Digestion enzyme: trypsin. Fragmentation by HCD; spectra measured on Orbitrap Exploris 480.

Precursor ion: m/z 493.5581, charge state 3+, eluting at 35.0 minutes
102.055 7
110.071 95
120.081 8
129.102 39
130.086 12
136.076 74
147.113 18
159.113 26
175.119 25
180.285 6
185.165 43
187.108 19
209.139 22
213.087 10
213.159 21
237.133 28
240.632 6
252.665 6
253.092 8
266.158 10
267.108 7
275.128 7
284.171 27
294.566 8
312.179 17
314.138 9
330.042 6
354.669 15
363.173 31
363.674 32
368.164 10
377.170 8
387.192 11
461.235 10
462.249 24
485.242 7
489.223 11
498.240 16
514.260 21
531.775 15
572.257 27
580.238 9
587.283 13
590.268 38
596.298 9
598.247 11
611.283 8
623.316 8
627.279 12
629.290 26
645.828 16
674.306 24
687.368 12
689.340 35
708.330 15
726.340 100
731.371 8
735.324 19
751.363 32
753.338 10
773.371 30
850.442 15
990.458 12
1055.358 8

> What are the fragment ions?
147.113 is y1 +K, 284.171 is y2 +H, 514.260 is y4 +TE, 629.290 is y5 +D, 726.340 is y6 +P, 363.674 is y6(2+), 990.458 is y8 +TY, 489.223 is b4, 590.268 is b5 +T, 753.338 is b6 +Y, 377.170 is b6(2+), 598.247 is b10(2+), 129.102 is y1-H2O, 130.086 is y1-NH3, 611.283 is y5-H2O, 708.330 is y6-H2O, 354.669 is y6-H2O(2+), 572.257 is b5-H2O, 735.324 is b6-H2O, 368.164 is b6-H2O(2+), 187.108 is a2, 213.087 is internal-PD, 253.092 is internal-DH, 267.108 is internal-EH, 580.238 is internal-PDTEH, 102.055 is E immonium, 110.071 is H immonium, 136.076 is Y immonium

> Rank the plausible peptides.
VDHHTYPDTEHK, 0.99

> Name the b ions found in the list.
b4, b5, b6 and b10.

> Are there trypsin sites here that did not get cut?
No.